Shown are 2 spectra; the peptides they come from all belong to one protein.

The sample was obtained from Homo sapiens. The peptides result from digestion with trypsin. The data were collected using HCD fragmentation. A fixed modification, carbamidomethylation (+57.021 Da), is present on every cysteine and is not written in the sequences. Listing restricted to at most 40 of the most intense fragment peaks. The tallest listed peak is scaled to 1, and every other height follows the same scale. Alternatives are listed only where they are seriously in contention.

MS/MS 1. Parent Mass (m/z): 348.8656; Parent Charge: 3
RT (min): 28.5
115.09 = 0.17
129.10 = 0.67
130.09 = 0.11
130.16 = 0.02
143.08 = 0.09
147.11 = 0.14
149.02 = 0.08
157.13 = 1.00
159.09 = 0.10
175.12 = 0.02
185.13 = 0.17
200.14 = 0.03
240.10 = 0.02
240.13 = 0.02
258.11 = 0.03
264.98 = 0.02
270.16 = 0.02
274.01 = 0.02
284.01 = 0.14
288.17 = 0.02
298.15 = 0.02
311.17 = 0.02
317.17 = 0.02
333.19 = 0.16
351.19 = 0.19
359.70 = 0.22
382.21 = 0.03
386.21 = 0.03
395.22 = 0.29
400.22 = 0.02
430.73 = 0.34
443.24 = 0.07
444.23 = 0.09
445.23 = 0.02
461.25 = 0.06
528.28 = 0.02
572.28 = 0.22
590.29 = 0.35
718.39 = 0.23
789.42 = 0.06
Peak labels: 115.09 -> AA-CO internal, 129.10 -> y1-H2O, 130.09 -> y1-NH3, 143.08 -> AA internal, 147.11 -> y1, 157.13 -> a2, 159.09 -> imm(W), 185.13 -> b2, 200.14 -> AK internal, 240.10 -> EQ-H2O internal, 258.11 -> EQ internal, 333.19 -> y2, 351.19 -> y5-NH3++, 359.70 -> y5++, 386.21 -> y6-H2O++, 395.22 -> y6++, 400.22 -> AAKE internal, 430.73 -> y7++, 443.24 -> y3-H2O, 444.23 -> y3-NH3, 461.25 -> y3, 572.28 -> y4-H2O, 590.29 -> y4, 718.39 -> y5, 789.42 -> y6
Top hit: AIAAKEQWK - confident, 99%

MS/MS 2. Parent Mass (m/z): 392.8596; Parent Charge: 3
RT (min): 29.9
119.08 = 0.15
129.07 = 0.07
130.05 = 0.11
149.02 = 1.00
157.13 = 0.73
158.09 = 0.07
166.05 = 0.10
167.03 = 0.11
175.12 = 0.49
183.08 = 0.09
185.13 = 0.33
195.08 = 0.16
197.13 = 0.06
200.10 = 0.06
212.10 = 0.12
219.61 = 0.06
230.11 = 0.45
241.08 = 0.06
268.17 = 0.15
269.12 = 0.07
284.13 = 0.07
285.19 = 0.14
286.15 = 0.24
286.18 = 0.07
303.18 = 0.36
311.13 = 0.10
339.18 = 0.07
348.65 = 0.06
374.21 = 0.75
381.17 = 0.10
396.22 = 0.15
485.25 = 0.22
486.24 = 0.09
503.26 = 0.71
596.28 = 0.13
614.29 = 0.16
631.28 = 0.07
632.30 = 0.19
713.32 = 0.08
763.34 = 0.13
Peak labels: 157.13 -> a2, 158.09 -> y1-NH3, 175.12 -> y1, 185.13 -> b2, 200.10 -> AQ internal, 212.10 -> TQ-H2O internal, 230.11 -> TQ internal, 268.17 -> b3-H2O, 286.15 -> y2-NH3, 286.18 -> b3, 303.18 -> y2, 374.21 -> y3, 396.22 -> b4-H2O, 485.25 -> y4-H2O, 503.26 -> y4, 614.29 -> y5-H2O, 632.30 -> y5, 763.34 -> y6
Top hit: ALTQMEEAQR - confident, 99%

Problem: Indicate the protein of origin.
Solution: Outer kinetochore KNL1 complex subunit ZWINT (ZWINT, O95229).

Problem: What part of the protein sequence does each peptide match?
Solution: AIAAKEQWK (89-97), ALTQMEEAQR (117-126).

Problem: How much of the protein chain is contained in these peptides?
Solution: Covered: 19 of 277 residues = 7%.